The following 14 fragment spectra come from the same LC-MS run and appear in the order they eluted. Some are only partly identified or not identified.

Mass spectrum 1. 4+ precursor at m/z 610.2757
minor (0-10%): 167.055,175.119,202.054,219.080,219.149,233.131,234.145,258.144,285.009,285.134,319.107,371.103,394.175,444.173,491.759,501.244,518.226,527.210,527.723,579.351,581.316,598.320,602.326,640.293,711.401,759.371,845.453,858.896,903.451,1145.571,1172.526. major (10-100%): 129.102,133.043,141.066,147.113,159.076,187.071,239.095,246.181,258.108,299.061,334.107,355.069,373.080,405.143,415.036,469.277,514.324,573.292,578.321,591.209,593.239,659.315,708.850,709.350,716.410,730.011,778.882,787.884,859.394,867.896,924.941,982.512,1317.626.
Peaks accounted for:
  147.113 y_1 +K
  246.181 y_2 +V
  579.351 y_5 +FSV
  716.410 y_6 +H
  845.453 y_7 +E
  982.512 y_8 +H
  491.759 y_8²⁺
  1145.571 y_9 +Y
  573.292 y_9²⁺
  1317.626 y_11 +GD
  659.315 y_11²⁺
  708.850 y_12²⁺ +V
  759.371 y_13²⁺ +T
  787.884 y_14²⁺ +G
  867.896 y_15²⁺ +C[+57.0215]
  187.071 b_2 +GE
  258.108 b_3 +A
  444.173 b_5 +DA
  591.209 b_6 +M[+15.9949]
  129.102 y_1-H2O
  778.882 y_14-H2O²⁺
  858.896 y_15-H2O²⁺
  859.394 y_15-NH3²⁺
  527.210 b_6-CH4SO
  640.293 b_7-CH4SO
  159.076 a_2
  219.080 internal AM[+15.9949]
  258.144 internal GTV
  285.134 internal HF
  319.107 internal C[+57.0215]GT
  334.107 internal DAM[+15.9949]
  405.143 internal ADAM[+15.9949]
  133.043 C(cam) immonium
  709.350 y_12²⁺ M+1
Peptide: GEADAM[+15.9949]IC[+57.0215]GTVGDYHEHFSVVK, 0.99
Precursor error: +2.4 ppm
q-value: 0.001

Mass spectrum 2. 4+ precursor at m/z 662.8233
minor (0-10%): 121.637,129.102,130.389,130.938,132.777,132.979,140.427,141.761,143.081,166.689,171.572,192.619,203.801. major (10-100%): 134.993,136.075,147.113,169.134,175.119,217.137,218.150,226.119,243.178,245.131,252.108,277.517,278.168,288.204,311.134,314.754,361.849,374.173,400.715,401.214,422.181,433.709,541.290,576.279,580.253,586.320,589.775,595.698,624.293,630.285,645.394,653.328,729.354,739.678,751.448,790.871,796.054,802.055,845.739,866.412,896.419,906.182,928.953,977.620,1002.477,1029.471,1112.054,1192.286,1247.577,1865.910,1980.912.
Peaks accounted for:
  175.119 y_1 +R
  401.214 y_3 +PE
  630.285 y_5 +ND
  866.412 y_7 +HV
  433.709 y_7²⁺
  1029.471 y_8 +Y
  1247.577 y_10 +FA
  624.293 y_10²⁺
  896.419 y_16²⁺
  802.055 y_22³⁺
  845.739 y_23³⁺ +M
  245.131 b_2 +LM
  374.173 b_3 +E
  729.354 b_7
  217.137 a_2
  143.081 internal AA
  136.075 Y immonium
Peptide: LMEAAVNKESGATVFAYHVNDPER, 0.90
Precursor error: -2.2 ppm
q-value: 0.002

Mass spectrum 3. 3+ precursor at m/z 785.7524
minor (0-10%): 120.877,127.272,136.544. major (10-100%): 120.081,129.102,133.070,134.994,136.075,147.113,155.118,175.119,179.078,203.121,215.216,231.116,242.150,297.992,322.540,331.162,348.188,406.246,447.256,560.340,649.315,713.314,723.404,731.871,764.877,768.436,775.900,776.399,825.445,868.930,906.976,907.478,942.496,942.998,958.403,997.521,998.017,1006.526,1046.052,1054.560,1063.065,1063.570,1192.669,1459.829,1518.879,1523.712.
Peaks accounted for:
  147.113 y_1 +K
  348.188 y_3 +SN
  447.256 y_4 +V
  560.340 y_5 +I
  723.404 y_6 +Y
  825.445 y_14²⁺
  906.976 y_15²⁺ +Y
  942.496 y_16²⁺ +A
  1006.526 y_17²⁺ +Q
  1063.065 y_18²⁺ +L
  231.116 b_2 +VM
  129.102 y_1-H2O
  331.162 y_3-NH3
  997.521 y_17-H2O²⁺
  998.017 y_17-NH3²⁺
  1054.560 y_18-NH3²⁺
  203.121 a_2
  242.150 internal LQ
  136.075 Y immonium
  907.478 y_15²⁺ M+1
  942.998 y_16²⁺ M+1
Peptide: VMLQAYDEGRLDKLYIVSNK, 0.99
Precursor error: +2.1 ppm
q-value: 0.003

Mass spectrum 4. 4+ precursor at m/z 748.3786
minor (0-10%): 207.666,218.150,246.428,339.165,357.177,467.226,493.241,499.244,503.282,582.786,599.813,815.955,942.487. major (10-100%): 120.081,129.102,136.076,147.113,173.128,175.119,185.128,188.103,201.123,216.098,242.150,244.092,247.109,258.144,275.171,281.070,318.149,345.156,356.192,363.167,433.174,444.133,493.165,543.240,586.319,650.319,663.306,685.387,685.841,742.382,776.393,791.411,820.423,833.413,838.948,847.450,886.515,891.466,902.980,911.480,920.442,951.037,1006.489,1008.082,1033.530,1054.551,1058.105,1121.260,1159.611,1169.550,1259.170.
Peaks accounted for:
  147.113 y_1 +K
  218.150 y_2 +A
  503.282 y_5 +ADV
  650.319 y_6 +M[+15.9949]
  820.423 y_8 +AV
  891.466 y_9 +A
  1006.489 y_10 +D
  1169.550 y_11 +Y
  185.128 b_2 +LA
  599.813 b_10²⁺
  742.382 b_13²⁺ +IDG
  847.450 b_15²⁺ +PL
  911.480 b_16²⁺ +Q
  129.102 y_1-H2O
  201.123 y_2-NH3
  586.319 y_6-CH4SO
  685.387 y_7-CH4SO
  942.487 y_10-CH4SO
  242.150 internal AAV
  318.149 internal AVM[+15.9949]
  357.177 internal DAAV
  433.174 internal M[+15.9949]IDG
  136.076 Y immonium
Peptide: LAQEKRPDLM[+15.9949]IDGPLQYDAAVM[+15.9949]ADVAK, 0.90
Precursor error: -1.2 ppm
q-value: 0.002

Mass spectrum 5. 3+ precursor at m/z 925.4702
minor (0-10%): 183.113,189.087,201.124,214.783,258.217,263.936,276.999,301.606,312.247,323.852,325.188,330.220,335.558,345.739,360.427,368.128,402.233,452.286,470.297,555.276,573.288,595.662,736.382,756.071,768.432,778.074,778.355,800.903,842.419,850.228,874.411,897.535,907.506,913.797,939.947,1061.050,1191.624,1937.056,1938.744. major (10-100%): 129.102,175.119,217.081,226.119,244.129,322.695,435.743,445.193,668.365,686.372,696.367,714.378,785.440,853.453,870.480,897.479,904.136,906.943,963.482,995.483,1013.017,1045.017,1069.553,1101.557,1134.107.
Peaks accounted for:
  175.119 y_1 +R
  322.695 y_5²⁺
  870.480 y_7 +PE
  435.743 y_7²⁺
  736.382 y_13²⁺
  800.903 y_14²⁺ +E
  874.411 y_15²⁺ +M[+15.9949]
  995.483 y_17²⁺ +IE
  1045.017 y_18²⁺ +V
  1101.557 y_19²⁺ +L
  217.081 b_2 +TD
  445.193 b_4 +LD
  573.288 b_5 +K
  686.372 b_6 +L
  785.440 b_7 +V
  853.453 y_7-NH3
  842.419 y_15-CH4SO²⁺
  963.482 y_17-CH4SO²⁺
  1013.017 y_18-CH4SO²⁺
  1069.553 y_19-CH4SO²⁺
  555.276 b_5-H2O
  668.365 b_6-H2O
  189.087 a_2
  904.136 p-CH4SO³⁺
  244.129 internal DK
  470.297 internal LDKL
  696.367 internal PEEAIR
Peptide: TDLDKLVIEM[+15.9949]ETNGTIDPEEAIRR, 0.90
Precursor error: +3.0 ppm
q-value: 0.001

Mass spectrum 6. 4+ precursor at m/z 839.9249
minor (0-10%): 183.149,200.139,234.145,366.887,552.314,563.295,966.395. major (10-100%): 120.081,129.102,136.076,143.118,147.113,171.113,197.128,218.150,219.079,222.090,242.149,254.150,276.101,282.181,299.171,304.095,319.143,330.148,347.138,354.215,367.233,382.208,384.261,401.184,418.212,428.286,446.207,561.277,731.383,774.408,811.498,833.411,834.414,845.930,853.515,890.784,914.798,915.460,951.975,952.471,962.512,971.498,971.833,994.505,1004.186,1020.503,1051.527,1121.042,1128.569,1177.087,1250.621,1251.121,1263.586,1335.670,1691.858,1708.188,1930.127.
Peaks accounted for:
  147.113 y_1 +K
  218.150 y_2 +A
  428.286 y_4 +PL
  853.515 y_9
  1128.569 y_11 +C[+57.0215]D
  845.930 y_16²⁺
  951.975 y_18²⁺ +PD
  1020.503 y_19²⁺ +H
  1177.087 y_22²⁺ +IEA
  1250.621 y_23²⁺ +F
  1335.670 y_25²⁺ +GL
  890.784 y_25³⁺
  1004.186 y_29³⁺
  276.101 b_3 +AGM[+15.9949]
  347.138 b_4 +A
  446.207 b_5 +V
  129.102 y_1-H2O
  200.139 y_2-H2O
  382.208 b_5-CH4SO
  552.314 b_7-CH4SO
  319.143 a_4
  418.212 a_5
  242.149 internal GLA
  282.181 internal ALP
  299.171 internal GLAG
  563.295 internal PEHAK
  120.081 F immonium
  952.471 y_18²⁺ M+1
  1251.121 y_23²⁺ M+1
Peptide: AGM[+15.9949]AVGLAGLFIEAHPDPEHAKC[+57.0215]DGPSALPLAK, 0.90
Precursor error: +0.3 ppm
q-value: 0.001

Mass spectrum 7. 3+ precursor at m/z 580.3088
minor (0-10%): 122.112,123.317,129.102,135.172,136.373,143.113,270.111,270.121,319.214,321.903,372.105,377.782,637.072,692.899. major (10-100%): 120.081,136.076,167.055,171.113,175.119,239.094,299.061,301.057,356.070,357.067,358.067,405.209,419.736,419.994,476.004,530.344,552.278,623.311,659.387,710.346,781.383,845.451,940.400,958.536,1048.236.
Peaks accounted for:
  175.119 y_1 +R
  405.209 y_3 +TE
  552.278 y_4 +F
  623.311 y_5 +A
  710.346 y_6 +S
  781.383 y_7 +A
  530.344 b_4
  659.387 b_5 +E
  845.451 b_7 +EG
  958.536 b_8 +I
  171.113 internal GI
  120.081 F immonium
Peptide: RFIIEEGIASAFTER, 0.99
Precursor error: -0.2 ppm
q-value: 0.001

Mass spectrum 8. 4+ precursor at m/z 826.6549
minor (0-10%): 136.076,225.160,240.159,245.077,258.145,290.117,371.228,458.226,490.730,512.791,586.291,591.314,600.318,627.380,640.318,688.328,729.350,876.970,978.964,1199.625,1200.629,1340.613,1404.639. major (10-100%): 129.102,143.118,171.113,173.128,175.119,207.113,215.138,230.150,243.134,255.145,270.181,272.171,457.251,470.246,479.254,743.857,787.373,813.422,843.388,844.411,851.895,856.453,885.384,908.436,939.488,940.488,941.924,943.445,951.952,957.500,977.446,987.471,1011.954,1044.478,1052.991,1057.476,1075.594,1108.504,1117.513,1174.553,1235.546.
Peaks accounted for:
  175.119 y_1 +R
  272.171 y_2 +P
  457.251 y_4 +NA
  586.291 y_5 +E
  813.422 y_7 +LN
  743.857 y_12²⁺
  787.373 y_13²⁺ +S
  851.895 y_14²⁺ +E
  908.436 y_15²⁺ +L
  951.952 y_16²⁺ +S
  987.471 y_17²⁺ +A
  1052.991 y_18²⁺ +M
  1117.513 y_19²⁺ +E
  171.113 b_2 +IG
  270.181 b_3 +V
  371.228 b_4 +T
  627.380 b_6 +KQ
  856.453 b_8 +DN
  957.500 b_9 +T
  479.254 b_9²⁺
  1199.625 b_11 +IE
  600.318 b_11²⁺
  255.145 y_2-NH3
  843.388 y_14-NH3²⁺
  943.445 y_16-NH3²⁺
  978.964 y_17-NH3²⁺
  1044.478 y_18-NH3²⁺
  1108.504 y_19-H2O²⁺
  939.488 b_9-H2O
  470.246 b_9-H2O²⁺
  591.314 b_11-H2O²⁺
  143.118 a_2
  215.138 internal TI
  230.150 internal TK
  243.134 internal IE
  245.077 internal ED
  258.145 internal GVT
  290.117 internal MAS
  458.226 internal NTIE
  940.488 b_9-H2O M+1
  1200.629 b_11 M+1
Peptide: IGVTKQDNTIEMASLESC[+57.0215]IREDLNENAPR, 0.99
Precursor error: +1.0 ppm
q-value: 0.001

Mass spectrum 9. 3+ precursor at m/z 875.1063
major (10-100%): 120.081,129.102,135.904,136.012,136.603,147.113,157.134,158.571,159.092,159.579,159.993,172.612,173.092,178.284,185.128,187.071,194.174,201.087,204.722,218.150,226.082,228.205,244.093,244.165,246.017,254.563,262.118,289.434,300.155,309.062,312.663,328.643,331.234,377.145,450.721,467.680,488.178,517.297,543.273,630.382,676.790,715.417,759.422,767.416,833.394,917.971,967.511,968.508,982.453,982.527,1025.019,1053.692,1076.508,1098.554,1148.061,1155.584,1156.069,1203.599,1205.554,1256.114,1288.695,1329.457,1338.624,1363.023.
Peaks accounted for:
  147.113 y_1 +K
  218.150 y_2 +A
  331.234 y_3 +I
  517.297 y_5 +GE
  630.382 y_6 +L
  759.422 y_7 +E
  767.416 y_13²⁺
  917.971 y_15²⁺ +WD
  967.511 y_16²⁺ +V
  1025.019 y_17²⁺ +D
  1098.554 y_18²⁺ +F
  1155.584 y_19²⁺ +N
  185.128 b_2 +IA
  129.102 y_1-H2O
  157.134 a_2
  173.092 internal AE-CO
  187.071 internal GE
  201.087 internal AE
  226.082 internal EN-H2O
  244.093 internal EN
  262.118 internal NF
  300.155 internal ELG
  377.145 internal NFD
  120.081 F immonium
  159.092 W immonium
Peptide: IAENFDVWDFRLDKDELGEIAK, 0.99
Precursor error: +0.2 ppm
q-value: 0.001

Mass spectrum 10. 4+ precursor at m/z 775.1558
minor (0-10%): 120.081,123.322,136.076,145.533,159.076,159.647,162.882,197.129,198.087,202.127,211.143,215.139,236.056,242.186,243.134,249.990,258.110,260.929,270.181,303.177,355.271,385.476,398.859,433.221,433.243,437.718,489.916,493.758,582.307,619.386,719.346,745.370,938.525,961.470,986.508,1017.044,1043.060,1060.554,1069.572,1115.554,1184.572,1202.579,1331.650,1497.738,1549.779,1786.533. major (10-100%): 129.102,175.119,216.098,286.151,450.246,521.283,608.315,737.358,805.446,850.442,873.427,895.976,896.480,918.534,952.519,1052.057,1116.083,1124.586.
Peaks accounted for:
  175.119 y_1 +R
  303.177 y_2 +Q
  450.246 y_3 +F
  521.283 y_4 +A
  608.315 y_5 +S
  737.358 y_6 +E
  850.442 y_7 +I
  242.186 b_2 +IK
  355.271 b_3 +L
  619.386 b_5 +YT
  805.446 b_7 +GE
  918.534 b_8 +I
  895.976 b_15²⁺
  952.519 b_16²⁺ +I
  1017.044 b_17²⁺ +E
  1060.554 b_18²⁺ +S
  1124.586 b_19²⁺ +Q
  286.151 y_2-NH3
  433.221 y_3-NH3
  719.346 y_6-H2O
  961.470 y_8-NH3
  159.076 internal TG
  198.087 internal SQ-H2O
  211.143 internal IP
  215.139 internal EI-CO
  216.098 internal SQ
  243.134 internal EI
  582.307 internal PLFSH
  745.370 internal PLFSHY
  120.081 F immonium
  136.076 Y immonium
  896.480 b_15²⁺ M+1
Peptide: IKLYTGEIPLFSHYQIESQIESAFQR, 0.98
Precursor error: +0.7 ppm
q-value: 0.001

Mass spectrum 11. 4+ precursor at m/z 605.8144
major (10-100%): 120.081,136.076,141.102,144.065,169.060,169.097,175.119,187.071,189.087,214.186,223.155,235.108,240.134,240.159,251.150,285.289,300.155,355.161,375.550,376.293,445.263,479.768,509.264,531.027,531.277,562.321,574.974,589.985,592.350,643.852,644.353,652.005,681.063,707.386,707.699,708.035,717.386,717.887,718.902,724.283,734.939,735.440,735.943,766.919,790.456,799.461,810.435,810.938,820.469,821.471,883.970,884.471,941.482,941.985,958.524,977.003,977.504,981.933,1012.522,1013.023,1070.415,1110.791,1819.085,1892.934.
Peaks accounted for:
  175.119 y_1 +R
  445.263 y_3 +RN
  562.321 y_9²⁺
  643.852 y_10²⁺ +Y
  717.386 y_11²⁺ +F
  766.919 y_12²⁺ +V
  810.435 y_13²⁺ +S
  883.970 y_14²⁺ +F
  941.482 y_15²⁺ +D
  977.003 y_16²⁺ +A
  1012.522 y_17²⁺ +A
  707.699 y_18³⁺ +P
  531.027 y_18⁴⁺
  187.071 b_2 +EG
  300.155 b_3 +L
  169.060 b_2-H2O
  240.134 internal PAA
  355.161 internal PAAD
  120.081 F immonium
  136.076 Y immonium
  531.277 y_18⁴⁺ M+1
  644.353 y_10²⁺ M+1
  708.035 y_18³⁺ M+1
  717.887 y_11²⁺ M+1
  810.938 y_13²⁺ M+1
  884.471 y_14²⁺ M+1
  941.985 y_15²⁺ M+1
  977.504 y_16²⁺ M+1
  1013.023 y_17²⁺ M+1
Peptide: EGLPAADFSVFYHLISIDRNR, 0.99
Precursor error: +0.0 ppm
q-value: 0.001

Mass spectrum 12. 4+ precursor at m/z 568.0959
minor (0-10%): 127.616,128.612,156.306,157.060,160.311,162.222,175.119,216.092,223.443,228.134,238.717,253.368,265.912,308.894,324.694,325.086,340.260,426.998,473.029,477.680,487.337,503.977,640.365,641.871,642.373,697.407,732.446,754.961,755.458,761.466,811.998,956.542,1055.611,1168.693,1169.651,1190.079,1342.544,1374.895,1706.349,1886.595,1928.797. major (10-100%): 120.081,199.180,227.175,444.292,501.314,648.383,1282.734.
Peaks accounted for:
  175.119 y_1 +R
  444.292 y_4 +GIV
  501.314 y_5 +G
  648.383 y_6 +F
  324.694 y_6²⁺
  761.466 y_7 +I
  227.175 b_2 +II
  340.260 b_3 +L
  754.961 b_14²⁺
  199.180 a_2
  228.134 internal NI
  120.081 F immonium
  755.458 b_14²⁺ M+1
Peptide: IILSDDKVKAVLVNIFGGIVR, 0.90
Precursor error: -1.1 ppm
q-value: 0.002

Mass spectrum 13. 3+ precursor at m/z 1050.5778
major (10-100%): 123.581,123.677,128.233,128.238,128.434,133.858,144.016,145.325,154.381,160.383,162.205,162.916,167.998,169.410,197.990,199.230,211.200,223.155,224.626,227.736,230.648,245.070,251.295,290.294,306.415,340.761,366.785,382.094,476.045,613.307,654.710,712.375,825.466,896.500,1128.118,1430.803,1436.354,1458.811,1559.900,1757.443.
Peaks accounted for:
  1458.811 y_14
  613.307 b_5
  712.375 b_6 +V
  825.466 b_7 +I
  896.500 b_8 +A
  223.155 a_2
Peptide: HIYAQVIAPNGSEVLVAASTVEKAIAEQLK, 0.60

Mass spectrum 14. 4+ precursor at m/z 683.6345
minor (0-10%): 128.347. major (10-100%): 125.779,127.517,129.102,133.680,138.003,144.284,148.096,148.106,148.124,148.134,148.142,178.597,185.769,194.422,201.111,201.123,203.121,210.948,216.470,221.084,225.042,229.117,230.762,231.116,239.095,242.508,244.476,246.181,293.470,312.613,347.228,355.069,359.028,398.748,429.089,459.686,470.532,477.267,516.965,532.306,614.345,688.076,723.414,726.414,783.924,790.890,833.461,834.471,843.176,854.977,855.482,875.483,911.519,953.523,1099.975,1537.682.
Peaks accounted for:
  246.181 y_2 +VK
  347.228 y_3 +T
  726.414 y_12²⁺
  783.924 y_13²⁺ +D
  833.461 y_14²⁺ +V
  834.471 y_21³⁺
  231.116 b_2 +MV
  614.345 b_5 +VRQ
  953.523 b_8 +PLE
  477.267 b_8²⁺
  129.102 y_1-H2O
  875.483 b_15-H2O²⁺
  203.121 a_2
Peptide: MVVRQPLELVDMVEKLDLYITVK, 0.90
Precursor error: +0.9 ppm
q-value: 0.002

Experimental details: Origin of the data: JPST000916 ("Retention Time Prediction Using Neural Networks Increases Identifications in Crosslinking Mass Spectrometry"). Organism(s): Escherichia coli. The study develops a neural network (xiRT) to predict chromatographic retention times of crosslinked peptides and uses them to rescore crosslink identifications. Data come from a DSS-crosslinked E. coli lysate separated by SEC, SCX, hSAX and reversed-phase chromatography, and from a crosslinked Fanconi anaemia monoubiquitin ligase complex separated by SCX and reversed phase. Sample conditions: material: Fanconi anaemia monoubiquitin ligase complex; extract: SCX fractionation; fraction: SCX 17. Protease used: trypsin. MS used: Q Exactive.